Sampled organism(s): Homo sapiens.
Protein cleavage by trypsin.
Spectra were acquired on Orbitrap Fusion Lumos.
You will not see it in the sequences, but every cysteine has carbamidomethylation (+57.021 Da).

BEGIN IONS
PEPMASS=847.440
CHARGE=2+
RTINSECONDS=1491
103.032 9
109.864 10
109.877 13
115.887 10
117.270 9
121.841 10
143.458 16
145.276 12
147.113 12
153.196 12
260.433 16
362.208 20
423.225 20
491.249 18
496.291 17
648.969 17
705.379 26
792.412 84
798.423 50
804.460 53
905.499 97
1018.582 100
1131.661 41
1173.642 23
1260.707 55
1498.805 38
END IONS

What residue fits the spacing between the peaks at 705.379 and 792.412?
The difference is 87.033, which corresponds to serine (S), residue mass 87.032.

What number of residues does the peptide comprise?
Residues: 16.

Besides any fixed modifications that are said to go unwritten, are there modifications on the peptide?
None to report.

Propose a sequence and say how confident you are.
GSTGMEILLSTLENTK - very high

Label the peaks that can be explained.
{"1018.58": "y9", "905.50": "y8", "792.41": "y7", "1260.71": "y11", "1131.66": "y10", "705.38": "y6", "362.21": "y3", "491.25": "y4", "147.11": "y1"}

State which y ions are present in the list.
y1, y3, y4, y6, y7, y8, y9, y10 and y11.

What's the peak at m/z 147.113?
m/z 147.113 is labelled y1, which refers to the last residue (K), charge 1+.

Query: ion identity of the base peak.
m/z 1018.582, ion y9, the last 9 residues (LLSTLENTK), charge 1+.

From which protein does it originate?
Cytosolic carboxypeptidase 1 (AGTPBP1, Q9UPW5), residues 63 to 78.